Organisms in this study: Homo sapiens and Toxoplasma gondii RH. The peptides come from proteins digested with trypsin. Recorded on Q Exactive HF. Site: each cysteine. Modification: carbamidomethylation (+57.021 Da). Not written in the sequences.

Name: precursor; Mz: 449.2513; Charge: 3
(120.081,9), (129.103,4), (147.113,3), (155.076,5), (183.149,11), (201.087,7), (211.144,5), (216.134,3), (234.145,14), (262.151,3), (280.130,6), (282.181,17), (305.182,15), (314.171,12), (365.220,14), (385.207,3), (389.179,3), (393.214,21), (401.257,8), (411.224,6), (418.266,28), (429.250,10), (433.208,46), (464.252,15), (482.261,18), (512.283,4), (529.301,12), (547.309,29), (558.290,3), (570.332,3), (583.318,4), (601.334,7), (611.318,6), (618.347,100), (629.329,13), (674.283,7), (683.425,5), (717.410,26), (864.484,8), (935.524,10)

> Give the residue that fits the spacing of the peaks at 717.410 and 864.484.
The match is phenylalanine (F): gap 147.074, residue mass 147.068.

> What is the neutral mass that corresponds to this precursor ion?
1344.732 Da, i.e. (m/z − 1.00728) × 3.

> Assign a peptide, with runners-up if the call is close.
EAPIAFVAELASK, high, 99%

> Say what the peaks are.
mz,ion
618.347,y6
547.309,y5
418.266,y4
717.410,y7
393.214,b4-H2O
482.261,b5
282.181,int(API)
305.182,y3
464.252,b5-H2O
234.145,y2
629.329,b6
529.301,y5-H2O
314.171,int(AEL)
183.149,int(PI-CO)
935.524,y9
429.250,int(PIAF)
120.081,Imm-F
864.484,y8
201.087,b2
601.334,a6
280.130,b3-H2O
611.318,b6-H2O
411.224,b4
211.144,int(PI)
129.103,y1-H2O
147.113,y1
385.207,int(AELA)
216.134,y2-H2O

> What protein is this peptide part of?
Protein disulfide-isomerase (BN1205_009420, A0A0F7UU04, Toxoplasma gondii), residues 151 to 163.

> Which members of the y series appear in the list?
y1, y2, y3, y4, y5, y6, y7, y8 and y9.